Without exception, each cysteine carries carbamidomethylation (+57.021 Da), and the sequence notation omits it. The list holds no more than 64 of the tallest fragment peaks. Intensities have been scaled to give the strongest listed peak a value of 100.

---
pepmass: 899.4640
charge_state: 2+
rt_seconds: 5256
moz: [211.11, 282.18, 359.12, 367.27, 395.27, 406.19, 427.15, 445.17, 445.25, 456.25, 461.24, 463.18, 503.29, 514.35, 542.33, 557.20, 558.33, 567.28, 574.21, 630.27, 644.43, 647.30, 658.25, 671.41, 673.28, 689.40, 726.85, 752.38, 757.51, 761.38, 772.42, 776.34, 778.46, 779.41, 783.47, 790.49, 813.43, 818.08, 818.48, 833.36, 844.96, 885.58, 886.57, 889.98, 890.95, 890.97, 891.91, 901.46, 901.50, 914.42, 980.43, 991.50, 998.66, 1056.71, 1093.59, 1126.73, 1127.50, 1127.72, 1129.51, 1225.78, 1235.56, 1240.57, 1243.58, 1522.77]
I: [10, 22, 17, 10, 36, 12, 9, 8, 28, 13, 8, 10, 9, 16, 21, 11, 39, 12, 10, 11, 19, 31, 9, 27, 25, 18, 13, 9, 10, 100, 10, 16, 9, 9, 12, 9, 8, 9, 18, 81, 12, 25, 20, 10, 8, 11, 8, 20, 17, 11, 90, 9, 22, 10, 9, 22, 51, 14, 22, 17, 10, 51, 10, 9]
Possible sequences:
#1 YIPAIIFFGEGEQDAK	near certain
PTMs: none
Theoretical neutral mass: 1796.8985 Da
Cleavages seen: 9 of 15
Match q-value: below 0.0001
Measured neutral mass: 1796.913 Da
Order not shown by the fragments: Y1-I2, P3-A4, G11-E12, Q13-K16
Annotation: y4+ = 461.24 | y6+ = 647.30 | y7+ = 776.34 | y8+ = 833.36 | y9+ = 980.43 | y10+ = 1127.50 | y11+ = 1240.57 | y14++ = 761.38 | b4+ = 445.25 | b5+ = 558.33 | b6+ = 671.41 | b7+ = 818.48 | y6-NH3+ = 630.27 | y14-H2O++ = 752.38 | a7+ = 790.49 | precursor-NH3++ = 890.95 | internal IPAI = 395.27 | internal PAIIF = 542.33 | internal PAIIFF = 689.40

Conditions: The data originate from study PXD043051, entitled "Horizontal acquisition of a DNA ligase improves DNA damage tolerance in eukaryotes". Source organism: Adineta vaga. Recorded for this sample: material: whole animal soluble protein extract. Protein cleavage by trypsin. Which instrument? timsTOF Pro.